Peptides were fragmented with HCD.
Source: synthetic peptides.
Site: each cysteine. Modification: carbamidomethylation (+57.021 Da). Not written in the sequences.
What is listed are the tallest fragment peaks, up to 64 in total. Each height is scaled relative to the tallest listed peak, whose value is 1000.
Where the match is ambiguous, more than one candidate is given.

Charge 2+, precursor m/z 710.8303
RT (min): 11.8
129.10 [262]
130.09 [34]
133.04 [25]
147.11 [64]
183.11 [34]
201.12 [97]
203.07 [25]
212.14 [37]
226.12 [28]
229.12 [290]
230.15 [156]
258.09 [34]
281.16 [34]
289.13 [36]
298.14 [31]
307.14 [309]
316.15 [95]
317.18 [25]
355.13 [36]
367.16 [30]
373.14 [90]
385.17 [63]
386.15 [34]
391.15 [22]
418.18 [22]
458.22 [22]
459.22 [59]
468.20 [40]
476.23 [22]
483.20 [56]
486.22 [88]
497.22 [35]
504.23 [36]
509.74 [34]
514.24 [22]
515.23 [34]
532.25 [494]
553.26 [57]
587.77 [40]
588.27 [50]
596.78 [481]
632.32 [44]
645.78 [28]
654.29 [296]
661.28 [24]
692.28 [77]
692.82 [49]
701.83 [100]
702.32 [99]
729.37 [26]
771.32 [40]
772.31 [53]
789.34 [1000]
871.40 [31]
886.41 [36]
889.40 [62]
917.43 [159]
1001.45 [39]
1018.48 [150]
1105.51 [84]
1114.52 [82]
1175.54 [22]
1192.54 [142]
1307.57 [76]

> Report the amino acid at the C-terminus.
K (lysine).

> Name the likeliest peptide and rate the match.
1. IDSSTKPCPQCK - 99%

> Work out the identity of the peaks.
129.10 y1-18
130.09 y1-17
133.04 imm C(cam)
147.11 y1
201.12 a2
203.07 int DS
212.14 int TK-18
226.12 int PQ
229.12 b2
230.15 int TK
258.09 int PC
289.13 y2-18
298.14 b3-18
307.14 y2
316.15 b3
317.18 int STK
385.17 b4-18
386.15 int CPQ
391.15 int DSST
418.18 y3-17
459.22 y7^2+
476.23 a5
483.20 int PCPQ
486.22 b5-18
504.23 b5
509.74 y8^2+
514.24 y4-18
515.23 y4-17
532.25 y4
553.26 y9^2+
587.77 y10-18^2+
588.27 y10-17^2+
596.78 y10^2+
632.32 b6
645.78 y11-17^2+
654.29 y11^2+
692.28 y5
701.83 p-18^2+
702.32 p-17^2+
729.37 b7
772.31 y6-17
789.34 y6
871.40 b8-18
889.40 b8
917.43 y7
1001.45 y8-17
1018.48 y8
1105.51 y9
1114.52 b10
1192.54 y10
1307.57 y11

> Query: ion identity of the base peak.
m/z 789.34 is y6: the last 6 residues (PCPQCK), charge 1+.

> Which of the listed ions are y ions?
y1, y2, y4, y5, y6, y7, y8, y9, y10 and y11.

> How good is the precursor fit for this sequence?
m/z (calc) = 710.8316; error = -1.8 ppm.

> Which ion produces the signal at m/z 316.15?
For m/z 316.15, the assignment is b3: the first 3 residues (IDS), charge 1+.